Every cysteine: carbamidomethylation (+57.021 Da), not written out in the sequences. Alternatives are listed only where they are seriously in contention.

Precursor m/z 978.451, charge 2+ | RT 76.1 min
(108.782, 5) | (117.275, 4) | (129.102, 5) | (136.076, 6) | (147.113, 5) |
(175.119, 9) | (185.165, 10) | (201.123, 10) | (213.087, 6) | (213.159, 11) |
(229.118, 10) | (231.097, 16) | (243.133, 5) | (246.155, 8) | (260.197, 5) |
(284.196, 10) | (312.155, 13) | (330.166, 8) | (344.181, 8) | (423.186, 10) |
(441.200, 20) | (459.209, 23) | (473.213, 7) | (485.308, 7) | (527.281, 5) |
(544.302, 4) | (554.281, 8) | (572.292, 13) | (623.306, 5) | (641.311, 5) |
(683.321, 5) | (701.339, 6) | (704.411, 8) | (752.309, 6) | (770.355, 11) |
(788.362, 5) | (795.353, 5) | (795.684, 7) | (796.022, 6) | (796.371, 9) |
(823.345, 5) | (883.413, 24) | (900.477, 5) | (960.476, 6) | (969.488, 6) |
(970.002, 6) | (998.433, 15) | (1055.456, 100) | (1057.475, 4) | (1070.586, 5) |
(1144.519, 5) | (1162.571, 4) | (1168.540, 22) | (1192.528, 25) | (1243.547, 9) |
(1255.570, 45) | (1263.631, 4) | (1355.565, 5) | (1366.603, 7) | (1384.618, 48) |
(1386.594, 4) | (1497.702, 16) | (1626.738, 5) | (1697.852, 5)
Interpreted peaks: y1 +R at 175.119, y2 +A at 246.155, y6 at 796.371, y7 +S at 883.413, y8 +D at 998.433, y9 +G at 1055.456, y10 +I at 1168.540, y11 +S at 1255.570, y12 +E at 1384.618, y13 +I at 1497.702, y14 +E at 1626.738, b2 +EV at 229.118, b3 +T at 330.166, b4 +E at 459.209, b5 +I at 572.292, b6 +E at 701.339, b7 +S at 788.362, y12-H2O at 1366.603, b3-H2O at 312.155, b4-H2O at 441.200, b5-H2O at 554.281, b6-H2O at 683.321, b7-H2O at 770.355, a2 at 201.123, internal TE-H2O at 213.087, internal TE at 231.097, internal EI at 243.133, internal TEI at 344.181, Y immonium at 136.076
Candidates, best first:
1. EVTEIESIGDSCYNLAR (confidence 99%)
Mods: only the fixed ones
Elemental formula: C81H130N22O32S
Monoisotopic mass: 1954.8942 Da
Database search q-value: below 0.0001
Stretches of unproven order: E1-V2, C12-L15

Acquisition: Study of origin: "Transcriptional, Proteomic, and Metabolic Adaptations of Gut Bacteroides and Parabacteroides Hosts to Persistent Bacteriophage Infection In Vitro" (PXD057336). Proteolysis: trypsin. Instrument: Orbitrap Exploris 480 (fragmentation by HCD).